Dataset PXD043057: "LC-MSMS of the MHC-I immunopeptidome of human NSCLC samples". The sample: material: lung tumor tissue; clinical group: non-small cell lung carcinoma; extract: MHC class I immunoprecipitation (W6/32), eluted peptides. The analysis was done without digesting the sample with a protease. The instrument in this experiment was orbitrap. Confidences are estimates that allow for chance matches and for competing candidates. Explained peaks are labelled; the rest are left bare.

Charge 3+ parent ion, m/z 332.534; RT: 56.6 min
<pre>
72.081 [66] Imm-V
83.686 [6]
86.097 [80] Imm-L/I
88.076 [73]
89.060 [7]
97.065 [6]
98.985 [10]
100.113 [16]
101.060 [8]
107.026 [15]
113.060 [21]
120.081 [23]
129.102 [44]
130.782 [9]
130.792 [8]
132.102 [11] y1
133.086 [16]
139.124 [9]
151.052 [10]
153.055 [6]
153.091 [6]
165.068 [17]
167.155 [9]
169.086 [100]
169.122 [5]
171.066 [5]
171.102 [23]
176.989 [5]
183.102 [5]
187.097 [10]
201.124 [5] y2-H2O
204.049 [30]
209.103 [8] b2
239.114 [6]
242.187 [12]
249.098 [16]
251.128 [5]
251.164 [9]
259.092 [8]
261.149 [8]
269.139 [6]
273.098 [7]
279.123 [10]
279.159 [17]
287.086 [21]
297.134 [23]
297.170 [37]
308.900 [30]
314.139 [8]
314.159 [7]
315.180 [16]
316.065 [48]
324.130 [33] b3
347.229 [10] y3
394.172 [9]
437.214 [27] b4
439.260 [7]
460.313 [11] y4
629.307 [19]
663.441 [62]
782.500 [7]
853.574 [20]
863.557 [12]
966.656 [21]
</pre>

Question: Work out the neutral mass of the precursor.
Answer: 994.580 Da, i.e. (m/z − 1.00728) × 3.

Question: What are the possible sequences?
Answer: AHDLVIKSL - 0.99

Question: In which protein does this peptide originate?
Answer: Apolipoprotein L1 (APOL1, O14791), residues 240 to 248.

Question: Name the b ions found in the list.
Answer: b2, b3 and b4.

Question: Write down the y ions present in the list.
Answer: y1, y3 and y4.